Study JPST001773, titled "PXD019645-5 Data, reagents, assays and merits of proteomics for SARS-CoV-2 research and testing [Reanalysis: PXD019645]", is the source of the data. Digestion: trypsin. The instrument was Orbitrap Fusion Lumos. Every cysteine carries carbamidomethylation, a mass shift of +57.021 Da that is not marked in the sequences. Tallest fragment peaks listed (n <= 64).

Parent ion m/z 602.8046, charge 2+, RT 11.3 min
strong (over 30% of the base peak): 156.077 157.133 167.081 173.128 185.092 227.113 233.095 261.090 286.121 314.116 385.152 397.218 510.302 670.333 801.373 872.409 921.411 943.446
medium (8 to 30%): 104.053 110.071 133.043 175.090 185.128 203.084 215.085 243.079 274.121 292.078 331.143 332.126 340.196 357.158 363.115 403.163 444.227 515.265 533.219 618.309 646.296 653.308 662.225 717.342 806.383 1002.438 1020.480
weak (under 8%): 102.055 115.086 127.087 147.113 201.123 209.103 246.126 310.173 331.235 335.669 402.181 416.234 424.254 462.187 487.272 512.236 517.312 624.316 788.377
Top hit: ALVDCEWALK
Estimated probability: 0.90
Elemental formula: C54H85N13O16S
Precursor mass error: -1.0 ppm
Matched intensity: 11%
Bonds covered: 6 of 9
Stretches of unproven order: A1-L2, C5-E6, A8-L9
Ion assignments: 147.11 -> y1 +K; 331.24 -> y3 +AL; 517.31 -> y4 +W; 806.38 -> y6 +CE; 921.41 -> y7 +D; 1020.48 -> y8 +V; 185.13 -> b2 +AL; 788.38 -> y6-H2O; 157.13 -> a2; 102.06 -> E immonium; 133.04 -> C(cam) immonium